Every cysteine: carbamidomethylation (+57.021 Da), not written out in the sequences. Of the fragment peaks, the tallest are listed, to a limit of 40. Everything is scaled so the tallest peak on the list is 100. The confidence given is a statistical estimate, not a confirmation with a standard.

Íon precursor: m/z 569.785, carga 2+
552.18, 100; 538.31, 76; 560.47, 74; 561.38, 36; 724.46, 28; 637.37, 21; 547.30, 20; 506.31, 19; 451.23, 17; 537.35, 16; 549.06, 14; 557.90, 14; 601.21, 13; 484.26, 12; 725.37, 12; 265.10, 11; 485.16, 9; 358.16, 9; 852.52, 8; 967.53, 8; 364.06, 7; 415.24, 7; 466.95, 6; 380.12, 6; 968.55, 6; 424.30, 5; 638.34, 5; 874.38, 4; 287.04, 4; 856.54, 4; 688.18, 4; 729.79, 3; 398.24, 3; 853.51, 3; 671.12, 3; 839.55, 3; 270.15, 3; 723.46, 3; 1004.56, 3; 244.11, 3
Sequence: GNDQSVSSVNK[Label:2H(4)]
P(correct): 0.99
Modified residues: a SILAC label on K11
Chemical formula: C44H71[2H]4N15O20
Cleavages seen: 7 of 10
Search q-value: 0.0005
Protein match: Zinc finger MYM-type protein 1 (ZMYM1, Q5SVZ6)
Species: Homo sapiens
Residues whose order the peaks leave open: G1-N2, S8-V9, N10-K11
Ion assignments:
| m/z | ion |
|---|---|
| 265.10 | y2 |
| 451.23 | y4 |
| 538.31 | y5 |
| 637.37 | y6 |
| 724.46 | y7 |
| 852.52 | y8 |
| 967.53 | y9 |
| 287.04 | b3 |
| 415.24 | b4 |
| 601.21 | b6 |
| 688.18 | b7 |
| 874.38 | b9 |
| 270.15 | b3-NH3 |
| 398.24 | b4-NH3 |
| 484.26 | y9^2+ or b5-H2O |
| 560.47 | precursor-H2O^2+ |
| 638.34 | y6 iso1 |
| 725.37 | y7 iso1 |
| 853.51 | y8 iso1 |
| 968.55 | y9 iso1 |

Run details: Taxonomy: Homo sapiens. Conditions of this sample: strain: Flp-In T-REx 293; material: cells; time: 3 h induction. enzyme=trypsin. Source instrument: LTQ Orbitrap Elite. Fragment m/z values are accurate only to about 0.5.